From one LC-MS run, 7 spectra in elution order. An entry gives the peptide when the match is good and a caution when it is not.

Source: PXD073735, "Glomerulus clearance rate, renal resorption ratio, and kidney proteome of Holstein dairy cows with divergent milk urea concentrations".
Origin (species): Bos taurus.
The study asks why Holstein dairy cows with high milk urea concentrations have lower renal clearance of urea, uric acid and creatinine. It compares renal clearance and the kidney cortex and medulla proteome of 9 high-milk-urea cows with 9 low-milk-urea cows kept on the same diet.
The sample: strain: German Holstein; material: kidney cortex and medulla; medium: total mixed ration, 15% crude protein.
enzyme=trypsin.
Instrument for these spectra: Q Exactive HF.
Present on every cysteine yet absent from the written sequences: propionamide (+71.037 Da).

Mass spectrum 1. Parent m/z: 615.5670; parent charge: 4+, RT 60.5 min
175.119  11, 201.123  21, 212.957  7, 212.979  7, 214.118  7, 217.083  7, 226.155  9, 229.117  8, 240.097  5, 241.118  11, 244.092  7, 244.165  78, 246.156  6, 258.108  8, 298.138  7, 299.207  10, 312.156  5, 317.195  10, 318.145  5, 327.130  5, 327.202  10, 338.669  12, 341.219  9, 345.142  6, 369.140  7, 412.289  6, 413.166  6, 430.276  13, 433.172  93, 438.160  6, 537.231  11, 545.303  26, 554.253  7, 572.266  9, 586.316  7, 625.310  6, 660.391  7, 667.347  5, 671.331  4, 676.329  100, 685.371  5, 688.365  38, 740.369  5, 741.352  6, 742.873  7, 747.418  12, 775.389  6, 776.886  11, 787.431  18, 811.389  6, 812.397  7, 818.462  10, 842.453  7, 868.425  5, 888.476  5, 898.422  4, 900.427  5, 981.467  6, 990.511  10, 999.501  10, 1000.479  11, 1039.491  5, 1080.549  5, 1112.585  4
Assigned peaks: y_2 at 244.165, y_6 at 676.329, y_6++ at 338.669, y_7 at 775.389, y_8 at 888.476, b_6 at 572.266, y_2-H2O at 226.155, b_3-NH3 at 240.097, b_4-NH3 at 369.140, b_6-H2O at 554.253, b_7-H2O at 667.347, b_15-H2O++ at 776.886, internal-GAE at 258.108, internal-GLK at 299.207, internal-PGY at 318.145, internal-QES-H2O at 327.130, internal-VLQ at 341.219, internal-QES at 345.142, internal-PGYD at 433.172
Best match: QGAESVLQN[+0.9840]GLKQESLVPGYDPK via the M+1 peak
Probability correct: 50%
Measured neutral mass: 2458.239 Da (M+1 peak)

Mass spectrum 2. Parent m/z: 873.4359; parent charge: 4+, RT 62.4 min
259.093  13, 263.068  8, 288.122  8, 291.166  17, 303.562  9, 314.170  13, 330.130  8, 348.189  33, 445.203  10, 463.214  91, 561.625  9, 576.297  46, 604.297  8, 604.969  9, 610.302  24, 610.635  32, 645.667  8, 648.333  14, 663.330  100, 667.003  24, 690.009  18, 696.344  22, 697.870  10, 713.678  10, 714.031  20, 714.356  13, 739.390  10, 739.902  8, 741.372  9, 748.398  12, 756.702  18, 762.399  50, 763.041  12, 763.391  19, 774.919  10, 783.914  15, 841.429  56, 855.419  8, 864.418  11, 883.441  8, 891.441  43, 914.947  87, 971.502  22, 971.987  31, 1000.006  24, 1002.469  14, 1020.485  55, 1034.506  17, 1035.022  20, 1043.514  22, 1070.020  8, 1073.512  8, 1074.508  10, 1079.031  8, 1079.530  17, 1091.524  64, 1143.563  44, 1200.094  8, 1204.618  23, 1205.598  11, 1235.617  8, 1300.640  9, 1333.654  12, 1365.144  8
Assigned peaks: y_3 at 291.166, y_4 at 348.189, y_5 at 463.214, y_6 at 576.297, y_7 at 663.330, y_8 at 762.399, y_9 at 891.441, y_10 at 1020.485, y_11 at 1091.524, y_12 at 1204.618, y_13 at 1333.654, y_31+++ at 1073.512, b_13++ at 697.870, b_14++ at 748.398, b_15++ at 783.914, b_16++ at 841.429, b_17++ at 914.947, b_17+++ at 610.302, b_19++ at 1000.006, b_19+++ at 667.003, b_20++ at 1043.514, b_21++ at 1079.031, b_22++ at 1143.563, b_23++ at 1200.094, b_24++ at 1235.617, y_5-H2O at 445.203, y_10-H2O at 1002.469, b_14-H2O++ at 739.390, b_15-H2O++ at 774.919, b_20-H2O++ at 1034.506, b_21-H2O++ at 1070.020, internal-EE at 259.093, internal-DM[+15.9949] at 263.068, internal-AEL at 314.170, internal-AEE at 330.130, b_17+++ isotope at 610.635, b_21++ isotope at 1079.530
Best match: TIGTKPVAHVDQFTADM[+15.9949]LGSAELAEEVSLN[+0.9840]GSGK via the M+1 peak
Probability correct: 90%
Explained intensity: 75%
Bonds covered: 19 of 33
Measured neutral mass: 3489.714 Da (M+1 peak)
Order not fixed by the main ion series: T1-G3, T4-F13, L18-G19, S32-K34

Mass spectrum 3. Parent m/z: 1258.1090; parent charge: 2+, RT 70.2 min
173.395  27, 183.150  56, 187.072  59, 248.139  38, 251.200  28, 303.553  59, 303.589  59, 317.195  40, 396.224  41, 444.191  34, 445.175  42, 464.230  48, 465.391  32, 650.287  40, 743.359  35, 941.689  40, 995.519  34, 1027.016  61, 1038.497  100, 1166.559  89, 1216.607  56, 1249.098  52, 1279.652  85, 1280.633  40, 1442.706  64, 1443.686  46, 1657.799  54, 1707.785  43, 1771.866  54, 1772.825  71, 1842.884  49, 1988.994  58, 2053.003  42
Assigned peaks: y_3 at 317.195, y_4 at 464.230, y_6 at 650.287, y_9 at 1038.497, y_10 at 1166.559, y_11 at 1279.652, y_12 at 1442.706, y_14 at 1657.799, y_15 at 1771.866, y_16 at 1842.884, y_18 at 2053.003, y_18++ at 1027.016, b_7 at 743.359, b_4-H2O at 444.191, b_4-NH3 at 445.175, a_2 at 248.139, precursor-NH3++ at 1249.098, internal-GE at 187.072, internal-PLAN at 396.224
Best match: QFGEPLANSQYLQFQLADM[+15.9949]AAR via the M+1 peak
Probability correct: 99%
Explained intensity: 61%
Bonds covered: 11 of 21
Measured neutral mass: 2514.203 Da (M+1 peak)
Order not fixed by the main ion series: Q1-E4, P5-L6, S9-Q10, F14-L16, A17-D18, A20-R22

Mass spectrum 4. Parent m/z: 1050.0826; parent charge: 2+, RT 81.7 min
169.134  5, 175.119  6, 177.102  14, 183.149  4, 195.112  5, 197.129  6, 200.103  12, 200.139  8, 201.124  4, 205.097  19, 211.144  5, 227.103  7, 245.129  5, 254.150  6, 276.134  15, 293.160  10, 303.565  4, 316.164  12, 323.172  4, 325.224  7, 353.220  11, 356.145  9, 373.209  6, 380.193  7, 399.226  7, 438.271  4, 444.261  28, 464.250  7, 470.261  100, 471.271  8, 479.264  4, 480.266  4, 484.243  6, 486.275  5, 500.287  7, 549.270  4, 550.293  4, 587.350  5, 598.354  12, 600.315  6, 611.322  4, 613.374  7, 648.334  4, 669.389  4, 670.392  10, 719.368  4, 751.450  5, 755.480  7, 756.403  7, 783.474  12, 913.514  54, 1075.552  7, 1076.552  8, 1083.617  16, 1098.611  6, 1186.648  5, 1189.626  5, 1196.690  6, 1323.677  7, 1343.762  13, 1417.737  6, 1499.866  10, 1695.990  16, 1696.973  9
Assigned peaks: y_4 at 373.209, y_5 at 470.261, y_6 at 598.354, y_7 at 669.389, y_9 at 913.514, y_11 at 1083.617, y_12 at 1196.690, y_13 at 1343.762, y_15 at 1499.866, y_17 at 1695.990, b_2 at 205.097, b_3 at 276.134, b_6 at 600.315, b_8 at 756.403, b_12 at 1186.648, a_2 at 177.102, internal-PV-CO at 169.134, internal-IP-CO at 183.149, internal-PP at 195.112, internal-PV at 197.129, internal-AQ at 200.103, internal-AK at 200.139, internal-IP at 211.144, internal-PF at 245.129, internal-PVG at 254.150, internal-PFA at 316.164, internal-PVGV at 353.220, internal-PFAK at 444.261, internal-PVGVF at 500.287, internal-PVGVFL at 613.374
Best match: GFAQPVGVFLGIPFAKPPLGS
Probability correct: 99%
Precursor error: -5.2 ppm
Explained intensity: 67%
Bonds covered: 12 of 20
Measured neutral mass: 2098.151 Da
Order not fixed by the main ion series: G1-F2, P5-V6, G7-V8, G11-I12, P13-F14, P18-S21

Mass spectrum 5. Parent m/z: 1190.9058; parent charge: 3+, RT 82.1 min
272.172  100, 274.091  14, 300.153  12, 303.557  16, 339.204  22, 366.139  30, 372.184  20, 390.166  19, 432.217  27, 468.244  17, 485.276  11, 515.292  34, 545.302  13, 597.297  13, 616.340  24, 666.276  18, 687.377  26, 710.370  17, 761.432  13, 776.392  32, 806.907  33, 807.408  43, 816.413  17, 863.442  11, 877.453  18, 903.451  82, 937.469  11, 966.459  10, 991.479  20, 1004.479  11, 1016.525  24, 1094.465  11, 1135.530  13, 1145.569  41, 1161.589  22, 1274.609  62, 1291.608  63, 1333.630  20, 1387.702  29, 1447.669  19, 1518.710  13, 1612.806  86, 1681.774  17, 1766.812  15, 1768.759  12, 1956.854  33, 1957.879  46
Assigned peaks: y_3 at 432.217, y_4 at 545.302, y_5 at 616.340, y_6 at 687.377, y_7 at 816.413, y_8 at 903.451, y_9 at 1016.525, y_10 at 1145.569, y_11 at 1274.609, y_12 at 1387.702, y_14 at 1612.806, y_14++ at 806.907, b_3 at 300.153, b_7 at 776.392, b_11 at 1291.608, b_16 at 1956.854, b_22++ at 1333.630, internal-PEY at 390.166, internal-EPQI at 468.244, internal-PEYFE at 666.276, internal-PQIEEI at 710.370, y_14++ isotope at 807.408
Best match: DIAEPHIPCLMPEYFEPQIEEISEAALQER via the M+2 peak
Probability correct: 90%
Explained intensity: 59%
Bonds covered: 14 of 29
Measured neutral mass: 3569.696 Da (M+2 peak)
Order not fixed by the main ion series: D1-A3, E4-I7, P8-M11, P12-E16, P17-Q18, Q28-R30

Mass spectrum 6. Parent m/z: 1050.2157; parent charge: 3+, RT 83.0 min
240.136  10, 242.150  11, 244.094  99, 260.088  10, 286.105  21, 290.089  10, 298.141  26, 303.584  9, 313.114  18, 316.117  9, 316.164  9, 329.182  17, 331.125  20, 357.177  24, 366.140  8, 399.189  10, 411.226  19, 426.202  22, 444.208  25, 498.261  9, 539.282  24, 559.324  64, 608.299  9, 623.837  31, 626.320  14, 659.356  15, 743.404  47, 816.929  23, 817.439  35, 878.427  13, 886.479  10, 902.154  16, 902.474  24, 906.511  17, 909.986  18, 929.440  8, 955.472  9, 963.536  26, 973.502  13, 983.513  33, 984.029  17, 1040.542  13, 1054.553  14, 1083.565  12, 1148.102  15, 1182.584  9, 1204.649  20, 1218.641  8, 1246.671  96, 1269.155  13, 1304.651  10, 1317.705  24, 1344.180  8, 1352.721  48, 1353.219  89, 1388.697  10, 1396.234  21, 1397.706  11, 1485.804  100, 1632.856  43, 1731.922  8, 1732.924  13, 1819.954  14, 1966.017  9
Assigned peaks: y_5 at 559.324, y_8 at 906.511, y_9 at 963.536, y_11 at 1246.671, y_11++ at 623.837, y_12 at 1317.705, y_12++ at 659.356, y_14 at 1485.804, y_14++ at 743.404, y_15 at 1632.856, y_15++ at 816.929, y_16 at 1731.922, y_17++ at 909.986, y_18 at 1966.017, y_18++ at 983.513, y_20++ at 1083.565, y_25++ at 1352.721, y_26++ at 1396.234, b_3 at 244.094, b_4 at 357.177, b_5 at 444.208, b_12 at 1182.584, y_25-NH3++ at 1344.180, b_5-H2O at 426.202, a_4 at 329.182, internal-PAA at 240.136, internal-LQ at 242.150, internal-PAE at 298.141, internal-FPA at 316.164, internal-PAEL at 411.226, internal-PAELQ at 539.282, y_25++ isotope at 1353.219, y_16 isotope at 1732.924
Best match: DGALSPAELQSLFSVFPAAPWGPHLPSTVR via the M+1 peak
Probability correct: 80%
Lower-ranked matches: DGALSPAELQ[+0.9840]SLFSVFPAAPWGPHLPSTVR [10%]
Measured neutral mass: 3147.625 Da (M+1 peak)

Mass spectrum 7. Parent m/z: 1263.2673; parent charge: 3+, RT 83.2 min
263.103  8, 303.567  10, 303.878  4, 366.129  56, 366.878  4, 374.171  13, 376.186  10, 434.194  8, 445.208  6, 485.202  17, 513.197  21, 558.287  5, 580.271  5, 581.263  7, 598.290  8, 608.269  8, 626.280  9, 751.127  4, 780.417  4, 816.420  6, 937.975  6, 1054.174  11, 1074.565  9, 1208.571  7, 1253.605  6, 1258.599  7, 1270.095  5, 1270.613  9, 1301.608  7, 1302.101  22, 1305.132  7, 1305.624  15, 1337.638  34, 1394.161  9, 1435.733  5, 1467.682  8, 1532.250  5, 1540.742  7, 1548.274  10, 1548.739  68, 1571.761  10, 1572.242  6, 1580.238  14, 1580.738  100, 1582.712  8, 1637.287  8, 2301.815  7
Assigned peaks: y_9 at 1074.565, y_14++ at 780.417, y_22++ at 1258.599, y_23++ at 1302.101, y_24++ at 1337.638, y_25++ at 1394.161, y_26++ at 1467.682, y_28++ at 1580.738, y_29++ at 1637.287, b_3 at 366.129, b_4 at 513.197, b_5 at 626.280, b_11 at 1270.613, y_23-CH4SO++ at 1270.095, y_24-CH4SO++ at 1305.624, y_28-CH4SO++ at 1548.739, y_28-H2O++ at 1571.761, y_28-NH3++ at 1572.242, b_5-H2O at 608.269, a_4 at 485.202, a_5 at 598.290, internal-DF at 263.103, internal-PEF at 374.171, internal-DFL at 376.186
Best match: SYDFLPEFLASTQ[+0.9840]EM[+15.9949]YSAELASVDFLRAPEDAR via the M+2 peak
Probability correct: 90%
Explained intensity: 74%
Bonds covered: 10 of 32
Measured neutral mass: 3786.780 Da (M+2 peak)
Order not fixed by the main ion series: S1-D3, P6-E7, T12-E19, L20-D24, F25-R33